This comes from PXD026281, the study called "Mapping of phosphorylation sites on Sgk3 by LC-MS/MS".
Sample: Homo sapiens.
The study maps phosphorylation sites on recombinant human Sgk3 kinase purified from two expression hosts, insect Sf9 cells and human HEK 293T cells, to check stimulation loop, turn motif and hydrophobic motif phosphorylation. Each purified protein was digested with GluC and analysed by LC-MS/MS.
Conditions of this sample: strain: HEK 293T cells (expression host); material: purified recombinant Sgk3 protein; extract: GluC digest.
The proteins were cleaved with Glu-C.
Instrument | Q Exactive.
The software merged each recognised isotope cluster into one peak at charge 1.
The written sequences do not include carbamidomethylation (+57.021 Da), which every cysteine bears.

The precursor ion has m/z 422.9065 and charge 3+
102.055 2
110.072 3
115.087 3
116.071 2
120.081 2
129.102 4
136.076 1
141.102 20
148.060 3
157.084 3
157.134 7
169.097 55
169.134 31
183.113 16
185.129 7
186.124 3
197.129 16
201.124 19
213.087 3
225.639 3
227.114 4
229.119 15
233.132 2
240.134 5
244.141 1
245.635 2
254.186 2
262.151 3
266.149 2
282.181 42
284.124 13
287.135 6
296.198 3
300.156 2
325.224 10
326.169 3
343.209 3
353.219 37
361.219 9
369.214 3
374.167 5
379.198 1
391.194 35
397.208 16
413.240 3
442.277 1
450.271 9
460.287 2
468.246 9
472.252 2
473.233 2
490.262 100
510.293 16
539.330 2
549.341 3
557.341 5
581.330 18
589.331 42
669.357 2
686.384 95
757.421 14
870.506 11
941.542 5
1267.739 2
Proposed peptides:
#1 LDPALAPVVSRE: 0.99
Molecular formula: C56H95N15O18 | Precursor mass error: -0.2 ppm | Intensity explained: 87% | Bond coverage: 9 of 11 | Protein's organism: Homo sapiens
Annotation: 148.060 (y1 +E); 391.194 (y3 +SR); 490.262 (y4 +V); 245.635 (y4^2); 589.331 (y5 +V); 686.384 (y6 +P); 757.421 (y7 +A); 870.506 (y8 +L); 941.542 (y9 +A); 229.119 (b2 +LD); 326.169 (b3 +P); 397.208 (b4 +A); 510.293 (b5 +L); 581.330 (b6 +A); 287.135 (y2-17); 374.167 (y3-17); 472.252 (y4-18); 473.233 (y4-17); 669.357 (y6-17); 379.198 (b4-18); 201.124 (a2); 369.214 (a4); 141.102 (PA-28 internal); 157.134 (AL-28 internal); 169.097 (PA internal); 169.134 (PV-28 internal); 185.129 (AL internal); 197.129 (PV internal); 213.087 (DP internal); 244.141 (SR internal); 282.181 (PAL internal); 284.124 (DPA internal); 296.198 (PVV internal); 343.209 (VSR internal); 353.219 (PALA internal); 442.277 (VVSR internal); 450.271 (PALAP internal); 539.330 (PVVSR internal); 549.341 (PALAPV internal); 102.055 (immonium E)